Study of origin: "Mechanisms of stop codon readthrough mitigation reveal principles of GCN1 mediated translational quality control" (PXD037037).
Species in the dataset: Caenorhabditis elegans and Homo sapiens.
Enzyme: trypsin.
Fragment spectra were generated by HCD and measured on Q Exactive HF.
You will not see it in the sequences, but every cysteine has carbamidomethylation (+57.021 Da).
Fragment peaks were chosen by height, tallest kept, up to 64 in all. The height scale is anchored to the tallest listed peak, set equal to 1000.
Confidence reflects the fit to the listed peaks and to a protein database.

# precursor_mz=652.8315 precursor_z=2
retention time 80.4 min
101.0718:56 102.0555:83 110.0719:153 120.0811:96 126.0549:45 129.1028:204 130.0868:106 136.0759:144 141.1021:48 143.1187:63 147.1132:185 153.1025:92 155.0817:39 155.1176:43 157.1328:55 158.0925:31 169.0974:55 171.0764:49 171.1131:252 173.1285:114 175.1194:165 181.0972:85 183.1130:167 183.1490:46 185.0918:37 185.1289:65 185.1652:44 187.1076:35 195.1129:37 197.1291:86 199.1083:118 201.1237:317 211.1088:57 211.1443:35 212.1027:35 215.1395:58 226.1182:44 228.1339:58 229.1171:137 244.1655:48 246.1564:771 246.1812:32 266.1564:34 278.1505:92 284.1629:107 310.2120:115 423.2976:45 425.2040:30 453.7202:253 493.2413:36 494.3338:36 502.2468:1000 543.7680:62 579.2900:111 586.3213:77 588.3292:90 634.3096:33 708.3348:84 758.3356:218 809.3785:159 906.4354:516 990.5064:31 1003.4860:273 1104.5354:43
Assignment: LSTPPTEFADAR, probability 99%
Elemental formula: C57H89N15O20
Calculated mass: 1303.6408 Da
Precursor mass error: +5.8 ppm
Backbone bonds with an ion: 8 of 11
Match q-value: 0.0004
Protein: Protein lilliputian (spat-2, A0A1I6CM95)
Position in protein: 613-624
Order not shown by the fragments: L1-S2, F8-D10
Labelled peaks: y9^2+ 502.2468, y2 246.1564, y8 906.4354, b2 201.1237, y9 1003.4860, y8^2+ 453.7202, int TP-28 171.1131, b2-18 183.1130, y1 175.1194, y7 809.3785, int TP 199.1083, a2 173.1285, y5 579.2900, b3-18 284.1629, immonium F 120.0811, int TP-18 181.0972, y6 708.3348, immonium E 102.0555, y10-18^2+ 543.7680, y10 1104.5354, int PP 195.1129, y9-18^2+ 493.2413, y1-17 158.0925, int PPTE 425.2040